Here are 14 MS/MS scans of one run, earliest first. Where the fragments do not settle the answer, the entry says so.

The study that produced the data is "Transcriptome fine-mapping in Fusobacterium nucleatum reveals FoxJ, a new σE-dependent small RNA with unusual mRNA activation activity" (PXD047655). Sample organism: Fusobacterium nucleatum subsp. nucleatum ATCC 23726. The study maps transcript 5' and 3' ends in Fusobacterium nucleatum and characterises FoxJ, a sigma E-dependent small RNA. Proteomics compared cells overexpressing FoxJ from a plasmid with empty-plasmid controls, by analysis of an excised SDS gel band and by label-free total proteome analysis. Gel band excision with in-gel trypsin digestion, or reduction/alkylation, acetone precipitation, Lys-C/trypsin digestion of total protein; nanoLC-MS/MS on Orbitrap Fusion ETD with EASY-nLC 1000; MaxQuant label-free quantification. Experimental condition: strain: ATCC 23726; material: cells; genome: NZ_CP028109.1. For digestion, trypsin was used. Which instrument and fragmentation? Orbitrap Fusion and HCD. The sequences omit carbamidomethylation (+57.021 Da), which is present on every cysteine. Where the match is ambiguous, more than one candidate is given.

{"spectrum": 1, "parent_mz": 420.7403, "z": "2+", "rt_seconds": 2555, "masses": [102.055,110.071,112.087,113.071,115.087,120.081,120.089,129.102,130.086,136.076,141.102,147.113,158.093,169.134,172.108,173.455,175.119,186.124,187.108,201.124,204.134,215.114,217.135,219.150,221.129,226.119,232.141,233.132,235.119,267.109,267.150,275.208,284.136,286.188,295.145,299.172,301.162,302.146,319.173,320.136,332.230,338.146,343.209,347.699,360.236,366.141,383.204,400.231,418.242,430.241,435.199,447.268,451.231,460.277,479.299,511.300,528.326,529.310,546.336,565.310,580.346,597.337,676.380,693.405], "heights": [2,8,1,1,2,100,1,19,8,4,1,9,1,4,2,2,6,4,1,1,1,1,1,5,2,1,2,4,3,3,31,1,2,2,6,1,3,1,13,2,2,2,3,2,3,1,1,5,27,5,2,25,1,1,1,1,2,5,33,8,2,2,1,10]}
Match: FFVSGRK, probability 0.85
Chemical formula: C40H61N11O9; Calculated monoisotopic mass: 839.4654 Da; Intensity explained: 66%
Identified fragments: {"112.087": "imm(R-NH3)", "120.081": "imm(F)", "129.102": "y1-H2O", "130.086": "y1-NH3", "147.113": "y1", "187.108": "internal VS", "267.150": "a2", "286.188": "y2-NH3", "295.145": "b2", "301.162": "internal SGR", "343.209": "y3-NH3", "360.236": "y3", "400.231": "internal VSGR", "430.241": "y4-NH3", "447.268": "y4", "528.326": "y5-H2O", "529.310": "y5-NH3", "546.336": "y5", "676.380": "y6-NH3", "693.405": "y6"}

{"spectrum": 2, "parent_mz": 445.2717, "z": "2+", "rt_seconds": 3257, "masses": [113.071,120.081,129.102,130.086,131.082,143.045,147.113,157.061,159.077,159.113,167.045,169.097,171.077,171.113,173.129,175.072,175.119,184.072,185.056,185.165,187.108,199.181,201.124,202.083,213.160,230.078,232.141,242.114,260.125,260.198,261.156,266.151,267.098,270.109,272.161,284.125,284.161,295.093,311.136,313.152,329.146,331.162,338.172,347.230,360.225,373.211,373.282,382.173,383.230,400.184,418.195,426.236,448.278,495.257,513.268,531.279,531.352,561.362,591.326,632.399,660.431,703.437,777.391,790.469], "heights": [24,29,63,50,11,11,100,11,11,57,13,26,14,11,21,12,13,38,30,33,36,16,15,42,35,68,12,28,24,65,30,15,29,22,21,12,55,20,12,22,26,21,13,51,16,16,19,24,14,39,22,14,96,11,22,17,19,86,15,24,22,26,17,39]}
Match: VSATSALIK, probability 0.98
Chemical formula: C39H72N10O13; Calculated monoisotopic mass: 888.5280 Da; Intensity explained: 35%; Protein match: Transcription termination factor Rho (rho, Q8RG42); Species: Fusobacterium nucleatum
Identified fragments: {"129.102": "y1-H2O", "130.086": "y1-NH3", "147.113": "y1", "159.113": "a2", "169.097": "b2-H2O", "187.108": "b2", "242.114": "internal SAT-H2O", "260.125": "internal SAT", "260.198": "y2", "272.161": "internal SAL", "331.162": "internal ATSA", "373.211": "internal TSAL", "373.282": "y3", "531.352": "y5", "632.399": "y6", "703.437": "y7", "790.469": "y8"}
Probably co-isolated: NDVITSIK, charge 2, m/z 445.25; its peaks: b2 230.078, b3 329.146, y3 347.230, y4 448.278, y5 561.362, y6 660.431

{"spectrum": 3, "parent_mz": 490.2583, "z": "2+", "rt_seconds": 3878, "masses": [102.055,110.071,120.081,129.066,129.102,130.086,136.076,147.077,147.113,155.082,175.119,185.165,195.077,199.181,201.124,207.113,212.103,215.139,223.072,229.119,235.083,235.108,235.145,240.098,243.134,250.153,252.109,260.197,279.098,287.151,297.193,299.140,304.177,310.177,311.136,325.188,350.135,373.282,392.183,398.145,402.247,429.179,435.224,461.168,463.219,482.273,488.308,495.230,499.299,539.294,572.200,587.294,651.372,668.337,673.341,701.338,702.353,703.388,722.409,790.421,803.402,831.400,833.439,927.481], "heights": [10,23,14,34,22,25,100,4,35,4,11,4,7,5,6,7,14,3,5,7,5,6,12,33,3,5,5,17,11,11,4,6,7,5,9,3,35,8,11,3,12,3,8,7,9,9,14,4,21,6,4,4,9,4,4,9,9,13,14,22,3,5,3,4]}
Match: EQAYDLIK, probability 0.99
Chemical formula: C44H70N10O15; Calculated monoisotopic mass: 978.5022 Da; Intensity explained: 48%; Protein match: FCD domain protein (HMPREF0397_1554, D5REB9); Species: Fusobacterium nucleatum
Identified fragments: {"102.055": "a1", "129.102": "y1-H2O", "130.086": "y1-NH3", "136.076": "imm(Y)", "147.113": "y1", "240.098": "b2-H2O", "260.197": "y2", "311.136": "b3-H2O", "350.135": "internal AYD", "373.282": "y3", "392.183": "internal YDL", "463.219": "internal AYDL", "488.308": "y4", "651.372": "y5", "722.409": "y6", "833.439": "y7-NH3"}
Probably co-isolated: VYYNHSGFPGGIR, charge 3, m/z 489.58; its peaks: y1 175.119, y4 402.247, y5 499.299, y7 703.388, y8 790.421, y9 927.481

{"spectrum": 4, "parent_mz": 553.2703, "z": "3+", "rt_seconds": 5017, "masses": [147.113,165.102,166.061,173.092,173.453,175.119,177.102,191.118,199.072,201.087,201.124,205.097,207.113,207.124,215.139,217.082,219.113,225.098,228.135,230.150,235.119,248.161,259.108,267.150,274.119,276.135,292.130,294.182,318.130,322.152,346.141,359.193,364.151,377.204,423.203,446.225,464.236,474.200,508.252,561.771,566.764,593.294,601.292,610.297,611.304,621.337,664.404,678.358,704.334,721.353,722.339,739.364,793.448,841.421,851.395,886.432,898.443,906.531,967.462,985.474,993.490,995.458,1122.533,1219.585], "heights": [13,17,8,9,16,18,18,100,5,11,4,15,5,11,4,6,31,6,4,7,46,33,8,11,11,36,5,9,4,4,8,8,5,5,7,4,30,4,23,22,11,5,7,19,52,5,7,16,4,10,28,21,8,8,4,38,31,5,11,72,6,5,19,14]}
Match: TYIAPDEFNFTPSR, probability 0.35
Identified fragments: {"175.119": "y1", "704.334": "y6-NH3", "721.353": "y6", "851.395": "y7-NH3"}
Probably co-isolated: FGSFPHSGYGLGFER, charge 3, m/z 553.26; its peaks: b2 205.097, b3 292.130, y4 508.252, y5 621.337, y6 678.358, y7 841.421, y8 898.443, y9 985.474, y10 1122.533, y11 1219.585

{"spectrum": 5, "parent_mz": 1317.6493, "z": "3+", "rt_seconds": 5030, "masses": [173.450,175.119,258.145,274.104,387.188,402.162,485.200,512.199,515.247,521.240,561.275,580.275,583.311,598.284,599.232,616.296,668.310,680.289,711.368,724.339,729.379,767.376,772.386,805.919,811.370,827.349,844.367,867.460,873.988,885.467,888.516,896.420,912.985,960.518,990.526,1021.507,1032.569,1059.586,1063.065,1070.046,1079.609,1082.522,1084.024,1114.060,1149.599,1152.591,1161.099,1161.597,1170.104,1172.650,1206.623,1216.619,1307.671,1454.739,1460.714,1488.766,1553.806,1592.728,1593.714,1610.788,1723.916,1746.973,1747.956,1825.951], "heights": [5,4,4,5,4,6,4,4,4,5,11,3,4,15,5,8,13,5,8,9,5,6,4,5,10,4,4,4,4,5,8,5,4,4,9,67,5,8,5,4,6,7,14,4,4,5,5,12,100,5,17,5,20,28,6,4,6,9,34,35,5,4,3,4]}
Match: not identified

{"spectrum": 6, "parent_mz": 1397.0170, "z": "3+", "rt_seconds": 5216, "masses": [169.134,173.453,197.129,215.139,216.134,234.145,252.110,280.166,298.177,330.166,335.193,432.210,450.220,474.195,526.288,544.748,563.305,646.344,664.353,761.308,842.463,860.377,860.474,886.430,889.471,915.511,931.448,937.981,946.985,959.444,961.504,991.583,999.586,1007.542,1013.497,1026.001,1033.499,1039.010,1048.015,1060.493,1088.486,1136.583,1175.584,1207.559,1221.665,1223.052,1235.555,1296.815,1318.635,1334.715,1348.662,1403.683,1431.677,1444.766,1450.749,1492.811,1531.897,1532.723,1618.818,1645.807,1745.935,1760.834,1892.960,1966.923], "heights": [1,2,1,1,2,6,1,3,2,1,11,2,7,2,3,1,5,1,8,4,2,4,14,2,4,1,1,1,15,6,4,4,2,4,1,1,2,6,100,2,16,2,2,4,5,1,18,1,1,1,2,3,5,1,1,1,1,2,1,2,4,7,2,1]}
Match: not identified

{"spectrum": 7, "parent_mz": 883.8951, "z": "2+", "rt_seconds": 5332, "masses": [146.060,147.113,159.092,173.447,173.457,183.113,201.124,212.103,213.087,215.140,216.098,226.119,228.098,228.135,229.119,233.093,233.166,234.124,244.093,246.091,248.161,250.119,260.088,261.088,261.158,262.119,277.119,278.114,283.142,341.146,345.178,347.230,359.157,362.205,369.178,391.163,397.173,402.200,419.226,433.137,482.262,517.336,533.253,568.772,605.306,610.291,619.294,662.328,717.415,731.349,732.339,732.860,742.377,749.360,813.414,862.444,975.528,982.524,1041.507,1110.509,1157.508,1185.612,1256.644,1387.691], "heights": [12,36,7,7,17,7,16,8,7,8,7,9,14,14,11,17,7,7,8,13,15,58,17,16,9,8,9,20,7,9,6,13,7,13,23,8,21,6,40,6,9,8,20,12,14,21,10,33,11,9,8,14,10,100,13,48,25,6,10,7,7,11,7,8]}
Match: unknown

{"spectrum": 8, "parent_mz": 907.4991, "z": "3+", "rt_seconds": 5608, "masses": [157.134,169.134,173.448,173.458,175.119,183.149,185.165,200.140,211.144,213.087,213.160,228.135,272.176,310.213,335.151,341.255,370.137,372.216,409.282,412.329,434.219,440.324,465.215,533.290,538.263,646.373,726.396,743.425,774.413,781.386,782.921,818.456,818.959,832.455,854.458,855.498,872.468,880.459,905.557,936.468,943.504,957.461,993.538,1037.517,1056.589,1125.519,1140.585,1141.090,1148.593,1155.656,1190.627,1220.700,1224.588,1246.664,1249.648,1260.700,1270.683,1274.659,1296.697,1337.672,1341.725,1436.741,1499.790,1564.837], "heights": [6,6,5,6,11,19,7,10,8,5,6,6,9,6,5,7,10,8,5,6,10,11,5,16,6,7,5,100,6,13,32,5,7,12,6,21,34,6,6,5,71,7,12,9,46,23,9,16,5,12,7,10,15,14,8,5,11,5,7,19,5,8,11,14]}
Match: none found

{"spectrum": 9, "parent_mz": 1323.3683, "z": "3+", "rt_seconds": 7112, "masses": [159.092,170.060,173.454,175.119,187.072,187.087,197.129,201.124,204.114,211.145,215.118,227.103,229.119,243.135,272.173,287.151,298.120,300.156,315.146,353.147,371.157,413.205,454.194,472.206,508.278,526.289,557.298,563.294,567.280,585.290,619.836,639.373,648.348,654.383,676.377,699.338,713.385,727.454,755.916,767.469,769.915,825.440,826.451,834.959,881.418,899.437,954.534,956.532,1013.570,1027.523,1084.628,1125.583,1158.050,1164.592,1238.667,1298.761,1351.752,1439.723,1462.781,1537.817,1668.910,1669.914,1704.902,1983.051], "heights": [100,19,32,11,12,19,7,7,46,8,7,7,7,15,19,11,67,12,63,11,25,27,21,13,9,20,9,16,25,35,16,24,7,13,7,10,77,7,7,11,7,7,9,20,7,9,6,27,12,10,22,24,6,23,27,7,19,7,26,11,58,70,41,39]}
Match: no peptide assigned

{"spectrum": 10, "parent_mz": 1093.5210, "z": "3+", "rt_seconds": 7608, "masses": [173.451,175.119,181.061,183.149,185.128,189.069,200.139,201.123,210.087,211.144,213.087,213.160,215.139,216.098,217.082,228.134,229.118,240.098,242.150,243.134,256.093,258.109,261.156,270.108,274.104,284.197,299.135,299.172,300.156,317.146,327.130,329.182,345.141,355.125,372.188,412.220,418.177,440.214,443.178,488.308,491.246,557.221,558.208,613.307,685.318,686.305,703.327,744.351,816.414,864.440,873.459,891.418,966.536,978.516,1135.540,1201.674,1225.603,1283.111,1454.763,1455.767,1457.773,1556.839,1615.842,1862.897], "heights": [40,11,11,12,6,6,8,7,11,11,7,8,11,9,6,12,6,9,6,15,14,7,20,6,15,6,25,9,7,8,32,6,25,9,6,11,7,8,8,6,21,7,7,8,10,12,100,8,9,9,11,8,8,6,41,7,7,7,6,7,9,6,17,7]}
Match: ESGAIEQDADIVAFLYREEYYIPDTENK, probability 0.90
Chemical formula: C146H216N34O52; Calculated monoisotopic mass: 3277.5303 Da; Intensity explained: 43%; Protein match: Replicative DNA helicase (dnaB, D5RCV0); Species: Fusobacterium nucleatum
Identified fragments: {"216.098": "internal SGA", "217.082": "b2", "242.150": "internal GAI", "256.093": "b3-H2O", "261.156": "y2", "274.104": "b3", "284.197": "internal IVA", "300.156": "internal ADI", "317.146": "a4", "327.130": "b4-H2O", "329.182": "internal SGAI", "345.141": "b4", "372.188": "y3-H2O", "440.214": "b5-H2O", "443.178": "internal PDTE", "491.246": "y4", "557.221": "internal PDTEN", "685.318": "y6-H2O", "686.305": "y6-NH3", "703.327": "y6", "816.414": "y7"}

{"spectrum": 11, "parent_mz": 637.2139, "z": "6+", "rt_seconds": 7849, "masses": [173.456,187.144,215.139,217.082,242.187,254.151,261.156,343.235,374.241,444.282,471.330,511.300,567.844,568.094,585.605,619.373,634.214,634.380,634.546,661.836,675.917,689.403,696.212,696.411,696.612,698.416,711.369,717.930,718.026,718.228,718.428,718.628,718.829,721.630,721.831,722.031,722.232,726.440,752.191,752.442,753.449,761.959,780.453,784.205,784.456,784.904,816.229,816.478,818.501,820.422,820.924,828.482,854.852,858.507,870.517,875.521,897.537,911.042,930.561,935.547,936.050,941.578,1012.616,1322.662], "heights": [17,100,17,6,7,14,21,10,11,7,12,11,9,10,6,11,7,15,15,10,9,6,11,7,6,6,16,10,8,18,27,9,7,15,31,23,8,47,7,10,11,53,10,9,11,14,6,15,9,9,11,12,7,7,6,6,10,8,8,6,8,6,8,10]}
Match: unassigned

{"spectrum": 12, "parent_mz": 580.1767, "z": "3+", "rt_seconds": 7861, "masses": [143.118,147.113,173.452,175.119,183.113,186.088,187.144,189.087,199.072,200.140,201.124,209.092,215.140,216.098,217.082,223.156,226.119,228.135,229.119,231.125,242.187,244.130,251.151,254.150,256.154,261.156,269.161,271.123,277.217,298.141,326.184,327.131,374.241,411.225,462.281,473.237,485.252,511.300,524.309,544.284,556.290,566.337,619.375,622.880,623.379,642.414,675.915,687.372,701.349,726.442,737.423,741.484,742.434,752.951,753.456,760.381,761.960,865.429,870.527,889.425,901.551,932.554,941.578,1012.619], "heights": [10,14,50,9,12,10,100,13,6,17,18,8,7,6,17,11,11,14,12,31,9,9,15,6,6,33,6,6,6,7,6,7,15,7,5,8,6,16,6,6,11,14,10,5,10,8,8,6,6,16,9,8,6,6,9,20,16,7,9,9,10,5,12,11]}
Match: unknown

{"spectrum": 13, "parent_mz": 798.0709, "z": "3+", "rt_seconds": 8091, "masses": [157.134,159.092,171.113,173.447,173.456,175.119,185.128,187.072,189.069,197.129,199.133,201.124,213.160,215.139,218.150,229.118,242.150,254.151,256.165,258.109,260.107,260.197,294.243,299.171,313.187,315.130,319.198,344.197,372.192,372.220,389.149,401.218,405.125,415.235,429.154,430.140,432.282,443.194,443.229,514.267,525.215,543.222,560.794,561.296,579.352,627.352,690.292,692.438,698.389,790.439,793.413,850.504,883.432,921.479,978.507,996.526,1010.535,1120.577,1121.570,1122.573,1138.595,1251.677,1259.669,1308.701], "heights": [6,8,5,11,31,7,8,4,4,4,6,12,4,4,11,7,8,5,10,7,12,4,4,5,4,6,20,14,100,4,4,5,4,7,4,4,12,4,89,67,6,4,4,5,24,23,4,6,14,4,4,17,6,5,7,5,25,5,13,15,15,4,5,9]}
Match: unassigned

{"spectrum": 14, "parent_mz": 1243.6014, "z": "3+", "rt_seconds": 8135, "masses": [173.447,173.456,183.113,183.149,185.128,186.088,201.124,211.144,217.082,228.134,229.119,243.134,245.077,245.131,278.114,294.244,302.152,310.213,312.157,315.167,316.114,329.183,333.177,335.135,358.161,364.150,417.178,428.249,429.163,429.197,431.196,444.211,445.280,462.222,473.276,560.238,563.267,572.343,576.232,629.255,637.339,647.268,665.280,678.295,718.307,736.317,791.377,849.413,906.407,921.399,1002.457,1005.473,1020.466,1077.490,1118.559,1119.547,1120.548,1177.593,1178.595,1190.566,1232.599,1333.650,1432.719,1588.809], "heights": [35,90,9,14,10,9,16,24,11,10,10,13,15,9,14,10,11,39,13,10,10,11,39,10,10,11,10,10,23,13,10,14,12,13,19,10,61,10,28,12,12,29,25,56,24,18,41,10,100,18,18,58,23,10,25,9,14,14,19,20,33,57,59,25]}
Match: unidentified
Seems to contain ions of: ETTDFAAGQVGIMLADELNYGVVTNLVDIDTEGEK, charge 3, m/z 1243.27; its peaks: y3 333.177, y4 462.222, y5 563.267, b6 665.280, y6 678.295, b7 736.317, y7 791.377, y8 906.407, b9 921.399, y9 1005.473, b10 1020.466, b11 1077.490, y10 1118.559, b12 1190.566, y11 1232.599, y12 1333.650, y13 1432.719, y15 1588.809